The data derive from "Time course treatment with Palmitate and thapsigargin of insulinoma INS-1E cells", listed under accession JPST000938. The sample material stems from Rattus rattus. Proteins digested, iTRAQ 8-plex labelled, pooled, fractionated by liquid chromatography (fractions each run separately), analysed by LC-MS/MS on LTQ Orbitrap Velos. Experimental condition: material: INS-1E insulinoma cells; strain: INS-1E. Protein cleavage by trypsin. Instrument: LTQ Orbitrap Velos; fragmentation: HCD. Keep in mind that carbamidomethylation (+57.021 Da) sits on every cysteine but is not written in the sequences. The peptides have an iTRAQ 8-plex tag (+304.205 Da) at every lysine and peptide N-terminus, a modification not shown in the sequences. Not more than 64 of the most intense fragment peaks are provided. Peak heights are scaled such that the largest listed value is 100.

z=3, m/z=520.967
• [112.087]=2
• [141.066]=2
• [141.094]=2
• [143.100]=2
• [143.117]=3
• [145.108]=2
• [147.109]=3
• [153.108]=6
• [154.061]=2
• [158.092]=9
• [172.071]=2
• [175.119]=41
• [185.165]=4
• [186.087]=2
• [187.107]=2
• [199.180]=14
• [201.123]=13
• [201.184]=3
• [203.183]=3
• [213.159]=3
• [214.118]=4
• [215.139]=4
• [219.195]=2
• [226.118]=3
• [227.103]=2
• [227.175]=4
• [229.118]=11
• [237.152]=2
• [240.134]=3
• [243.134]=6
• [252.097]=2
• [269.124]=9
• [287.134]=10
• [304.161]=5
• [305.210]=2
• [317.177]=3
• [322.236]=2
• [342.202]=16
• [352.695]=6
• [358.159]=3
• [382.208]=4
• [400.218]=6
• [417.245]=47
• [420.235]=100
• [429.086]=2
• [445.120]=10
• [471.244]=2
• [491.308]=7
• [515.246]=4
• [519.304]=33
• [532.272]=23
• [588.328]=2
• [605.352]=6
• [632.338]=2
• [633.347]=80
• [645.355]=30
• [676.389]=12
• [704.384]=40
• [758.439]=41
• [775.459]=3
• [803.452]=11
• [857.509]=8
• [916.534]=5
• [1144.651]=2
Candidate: DVNAVLIDLER (0.99)
Modifications: only the fixed ones
Elemental formula: C61[13C]7H117N18[15N]O22
Theoretical neutral mass: 1559.8826 Da
Matched intensity: 88%
Backbone bonds with an ion: 10 of 10
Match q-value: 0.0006
Source protein: Double-stranded RNA-specific adenosine deaminase (Adar, P55266)
Protein positions: 279-289
Observed mass: 1559.879 Da
Order taken from the database: none
Peak identities: 112.087 is imm. R-NH3, 158.092 is y1-NH3, 175.119 is y1, 185.165 is internal-VL-CO, 186.087 is internal-NA, 199.180 is internal-LI-CO, 201.123 is internal-ID-CO, 213.159 is internal-VL, 214.118 is internal-VN, 215.139 is internal-LE-CO, 227.175 is internal-LI, 229.118 is internal-ID, 243.134 is internal-LE, 287.134 is y2-NH3, 304.161 is y2, 305.210 is whole tag, 342.202 is internal-LID, 358.159 is internal-DLE, 400.218 is y3-NH3, 417.245 is y3, 420.235 is b1, 471.244 is internal-IDLE, 491.308 is a2, 515.246 is y4-NH3, 519.304 is b2, 532.272 is y4, 605.352 is a3, 633.347 is b3, 645.355 is y5, 676.389 is a4, 704.384 is b4, 758.439 is y6, 775.459 is a5, 803.452 is b5, 857.509 is y7, 916.534 is b6, 1144.651 is b8